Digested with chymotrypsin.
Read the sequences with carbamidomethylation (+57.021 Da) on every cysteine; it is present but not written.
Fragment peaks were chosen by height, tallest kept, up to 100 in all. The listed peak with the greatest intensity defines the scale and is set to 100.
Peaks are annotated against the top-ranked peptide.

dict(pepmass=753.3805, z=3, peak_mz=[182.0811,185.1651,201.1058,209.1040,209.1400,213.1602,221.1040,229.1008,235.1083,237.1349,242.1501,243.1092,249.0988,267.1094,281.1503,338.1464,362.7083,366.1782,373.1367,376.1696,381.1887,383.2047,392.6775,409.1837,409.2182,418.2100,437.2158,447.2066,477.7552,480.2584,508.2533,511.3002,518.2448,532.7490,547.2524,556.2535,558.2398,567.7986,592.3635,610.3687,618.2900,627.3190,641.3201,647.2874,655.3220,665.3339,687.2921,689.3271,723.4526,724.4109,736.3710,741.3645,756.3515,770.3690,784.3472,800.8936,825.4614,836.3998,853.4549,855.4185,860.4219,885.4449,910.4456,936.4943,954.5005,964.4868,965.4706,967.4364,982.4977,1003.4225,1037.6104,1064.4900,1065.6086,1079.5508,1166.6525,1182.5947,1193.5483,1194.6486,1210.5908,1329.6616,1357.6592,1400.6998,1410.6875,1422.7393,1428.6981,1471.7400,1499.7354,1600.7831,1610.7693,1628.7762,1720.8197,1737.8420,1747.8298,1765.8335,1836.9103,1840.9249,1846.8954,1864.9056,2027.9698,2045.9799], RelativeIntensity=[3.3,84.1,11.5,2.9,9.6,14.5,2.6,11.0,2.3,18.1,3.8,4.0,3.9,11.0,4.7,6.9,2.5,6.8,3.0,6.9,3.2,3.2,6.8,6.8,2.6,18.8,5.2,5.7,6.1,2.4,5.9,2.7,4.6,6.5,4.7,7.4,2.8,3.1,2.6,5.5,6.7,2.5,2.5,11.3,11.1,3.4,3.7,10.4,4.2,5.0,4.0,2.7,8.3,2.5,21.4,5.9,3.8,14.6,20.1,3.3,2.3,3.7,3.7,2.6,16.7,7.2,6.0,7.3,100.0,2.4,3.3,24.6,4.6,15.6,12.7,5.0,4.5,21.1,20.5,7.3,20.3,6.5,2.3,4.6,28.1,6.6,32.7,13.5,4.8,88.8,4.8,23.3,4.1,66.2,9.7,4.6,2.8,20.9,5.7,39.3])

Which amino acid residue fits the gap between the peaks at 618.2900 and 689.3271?
gap=71.0371; residue=alanine (A); residue mass=71.0371

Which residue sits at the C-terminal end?
That is tyrosine (Y).

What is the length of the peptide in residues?
19 residues.

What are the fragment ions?
- 182.0811: y1 +Y
- 281.1503: y2 +V
- 418.2100: y3 +H
- 547.2524: y4 +E
- 618.2900: y5 +A
- 689.3271: y6 +A
- 836.3998: y7 +F
- 967.4364: y8 +M
- 1064.4900: y9 +P
- 532.7490: y9^2
- 910.4456: y15^2
- 2045.9799: y17 +PE
- 213.1602: b2 +VI
- 723.4526: b6
- 1065.6086: b9 +VNE
- 1194.6486: b10 +E
- 1422.7393: b12 +PM
- 1840.9249: b16
- 2027.9698: y17-H2O
- 185.1651: a2
- 1037.6104: a9
- 1166.6525: a10
- 338.1464: internal AEH
- 366.1782: internal EHV
- 373.1367: internal NEE
- 376.1696: internal PMF
- 383.2047: internal PER
- 409.1837: internal AAEH
- 437.2158: internal AEHV
- 447.2066: internal PMFA
- 511.3002: internal PERK
- 518.2448: internal PMFAA
- 610.3687: internal PERKV
- 647.2874: internal PMFAAE
- 724.4109: internal PERKVN

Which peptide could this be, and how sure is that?
VIPERKVNEEPMFAAEHVY [0.99]